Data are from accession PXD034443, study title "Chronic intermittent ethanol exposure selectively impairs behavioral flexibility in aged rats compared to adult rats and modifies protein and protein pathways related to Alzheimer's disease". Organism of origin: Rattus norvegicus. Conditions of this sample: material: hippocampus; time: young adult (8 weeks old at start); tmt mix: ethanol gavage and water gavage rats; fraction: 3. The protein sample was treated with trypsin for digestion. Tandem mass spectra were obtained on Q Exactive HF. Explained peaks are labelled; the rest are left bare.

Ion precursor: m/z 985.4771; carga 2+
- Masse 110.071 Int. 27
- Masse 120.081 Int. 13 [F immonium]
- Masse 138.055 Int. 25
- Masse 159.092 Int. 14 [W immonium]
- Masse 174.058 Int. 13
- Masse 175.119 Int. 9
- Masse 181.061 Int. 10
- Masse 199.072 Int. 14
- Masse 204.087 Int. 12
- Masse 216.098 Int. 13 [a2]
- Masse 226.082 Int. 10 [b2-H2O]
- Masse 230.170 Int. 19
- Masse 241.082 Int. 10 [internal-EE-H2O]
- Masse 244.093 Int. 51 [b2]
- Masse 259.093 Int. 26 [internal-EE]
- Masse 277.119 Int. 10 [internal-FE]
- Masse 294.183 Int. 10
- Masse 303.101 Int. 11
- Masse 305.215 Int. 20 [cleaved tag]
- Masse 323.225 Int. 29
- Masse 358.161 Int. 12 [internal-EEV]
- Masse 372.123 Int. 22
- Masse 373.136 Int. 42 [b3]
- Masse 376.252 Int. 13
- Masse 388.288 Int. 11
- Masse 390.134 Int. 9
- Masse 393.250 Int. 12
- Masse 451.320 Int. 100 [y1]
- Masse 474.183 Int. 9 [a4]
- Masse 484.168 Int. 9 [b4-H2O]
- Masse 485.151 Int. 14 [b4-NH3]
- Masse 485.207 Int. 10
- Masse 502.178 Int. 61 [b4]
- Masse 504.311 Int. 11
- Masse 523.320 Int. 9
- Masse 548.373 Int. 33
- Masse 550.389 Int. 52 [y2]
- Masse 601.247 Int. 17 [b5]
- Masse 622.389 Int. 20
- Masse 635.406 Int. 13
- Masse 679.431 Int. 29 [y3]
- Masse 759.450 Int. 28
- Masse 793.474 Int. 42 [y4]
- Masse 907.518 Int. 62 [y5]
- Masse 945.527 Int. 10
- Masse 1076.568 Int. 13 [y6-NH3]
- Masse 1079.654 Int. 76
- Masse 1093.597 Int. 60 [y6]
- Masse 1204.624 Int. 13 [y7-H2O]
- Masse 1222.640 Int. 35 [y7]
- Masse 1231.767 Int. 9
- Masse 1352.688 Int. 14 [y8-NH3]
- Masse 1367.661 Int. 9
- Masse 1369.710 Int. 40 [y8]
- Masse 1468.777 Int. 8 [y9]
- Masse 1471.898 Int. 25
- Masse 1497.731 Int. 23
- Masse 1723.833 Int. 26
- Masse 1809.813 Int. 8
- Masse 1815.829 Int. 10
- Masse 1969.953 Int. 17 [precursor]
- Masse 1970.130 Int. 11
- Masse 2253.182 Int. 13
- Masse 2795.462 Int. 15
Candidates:
1) NEEEVFEWNNEVK[+304.2071] (prob. 99%)
Molecular formula: C81[13C]7H129N19[15N]2O30
Theoretical neutral mass: 1968.9390 Da
Precursor mass error: +0.3 ppm
Intensity explained: 58%
Bond coverage: 11 of 12
Protein match: Alpha-aminoadipic semialdehyde dehydrogenase (Aldh7a1, Q64057)
Position in protein: 440-452
Taxon: Rattus norvegicus
Neutral mass: 1968.940 Da
Stretches of unproven order: N1-E2